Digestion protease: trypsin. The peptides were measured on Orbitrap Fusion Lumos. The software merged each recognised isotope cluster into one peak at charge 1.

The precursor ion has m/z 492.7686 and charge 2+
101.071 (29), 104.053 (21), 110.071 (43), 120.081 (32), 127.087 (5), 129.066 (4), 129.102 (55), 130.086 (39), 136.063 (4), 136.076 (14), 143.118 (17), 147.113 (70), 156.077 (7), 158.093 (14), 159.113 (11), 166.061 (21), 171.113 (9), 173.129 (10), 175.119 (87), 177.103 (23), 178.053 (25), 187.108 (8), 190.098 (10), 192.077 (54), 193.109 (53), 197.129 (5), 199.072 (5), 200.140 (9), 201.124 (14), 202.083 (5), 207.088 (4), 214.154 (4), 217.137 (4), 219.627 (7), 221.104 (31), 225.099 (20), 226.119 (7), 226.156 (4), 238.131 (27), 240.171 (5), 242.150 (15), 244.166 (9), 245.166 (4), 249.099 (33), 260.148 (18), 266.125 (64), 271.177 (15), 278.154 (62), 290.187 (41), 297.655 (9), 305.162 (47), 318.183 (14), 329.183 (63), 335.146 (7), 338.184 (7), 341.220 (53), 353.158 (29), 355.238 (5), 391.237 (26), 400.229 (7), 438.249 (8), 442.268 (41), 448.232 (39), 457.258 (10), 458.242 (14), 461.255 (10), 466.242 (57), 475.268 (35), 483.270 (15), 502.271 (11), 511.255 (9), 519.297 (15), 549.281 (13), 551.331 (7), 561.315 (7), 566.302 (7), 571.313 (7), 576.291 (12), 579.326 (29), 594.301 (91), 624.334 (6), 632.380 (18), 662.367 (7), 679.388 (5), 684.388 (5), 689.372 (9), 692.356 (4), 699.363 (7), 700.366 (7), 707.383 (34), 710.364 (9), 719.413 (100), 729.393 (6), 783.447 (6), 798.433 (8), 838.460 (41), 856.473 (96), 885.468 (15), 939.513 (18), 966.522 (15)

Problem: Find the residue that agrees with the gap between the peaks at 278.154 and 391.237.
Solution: The interval measures 113.083 and matches leucine or isoleucine (L/I), residue mass 113.084.

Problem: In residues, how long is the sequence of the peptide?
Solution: 8 residues long.

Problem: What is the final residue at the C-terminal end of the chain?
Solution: K, lysine.

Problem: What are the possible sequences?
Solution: (cam)-AHSIQIMK
Confidence: 90%

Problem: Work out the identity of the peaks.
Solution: 147.113 is y1, 278.154 is y2, 391.237 is y3, 519.297 is y4, 632.380 is y5, 719.413 is y6, 856.473 is y7, 129.066 is b1, 266.125 is b2, 353.158 is b3, 466.242 is b4, 594.301 is b5, 297.655 is b5^2, 707.383 is b6, 129.102 is y1-H2O, 130.086 is y1-NH3, 502.271 is y4-NH3, 838.460 is y7-H2O, 335.146 is b3-H2O, 448.232 is b4-H2O, 576.291 is b5-H2O, 689.372 is b6-H2O, 101.071 is a1, 238.131 is a2, 438.249 is a4, 566.302 is a5, 679.388 is a6, 173.129 is int. SI-CO, 201.124 is int. SI, 207.088 is int. HS-H2O, 214.154 is int. IQ-CO, 225.099 is int. HS, 242.150 is int. IQ, 329.183 is int. SIQ, 338.184 is int. HSI, 355.238 is int. IQI, 442.268 is int. SIQI, 104.053 is immonium M, 110.071 is immonium H

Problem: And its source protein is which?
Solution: Large ribosomal subunit protein eL20 (Rpl18a, P62717), residues 121 to 128.